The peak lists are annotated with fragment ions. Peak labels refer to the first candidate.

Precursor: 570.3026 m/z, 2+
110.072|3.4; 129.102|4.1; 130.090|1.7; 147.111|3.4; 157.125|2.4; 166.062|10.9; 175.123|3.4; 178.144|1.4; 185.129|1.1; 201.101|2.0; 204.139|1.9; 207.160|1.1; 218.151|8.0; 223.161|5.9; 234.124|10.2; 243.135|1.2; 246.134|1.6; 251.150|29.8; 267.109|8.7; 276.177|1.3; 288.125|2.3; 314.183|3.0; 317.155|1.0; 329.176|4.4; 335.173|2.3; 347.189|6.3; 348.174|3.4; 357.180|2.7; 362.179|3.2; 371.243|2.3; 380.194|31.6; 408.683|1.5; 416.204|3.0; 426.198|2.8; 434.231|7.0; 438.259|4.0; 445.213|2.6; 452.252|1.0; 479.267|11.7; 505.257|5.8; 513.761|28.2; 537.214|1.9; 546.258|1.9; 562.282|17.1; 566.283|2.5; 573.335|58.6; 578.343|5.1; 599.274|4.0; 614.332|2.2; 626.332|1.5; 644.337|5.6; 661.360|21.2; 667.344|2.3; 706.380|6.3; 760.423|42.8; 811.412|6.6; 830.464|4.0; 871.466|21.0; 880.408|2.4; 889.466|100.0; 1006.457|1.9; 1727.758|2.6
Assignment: none found

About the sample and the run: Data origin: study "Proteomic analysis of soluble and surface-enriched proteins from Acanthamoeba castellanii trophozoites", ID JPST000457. Sample details: organism: Acanthamoeba castellanii; material: trophozoite cells; method: SDS-PAGE gel bands, nanoESI LC-MS/MS. Proteins were subjected to digestion with trypsin.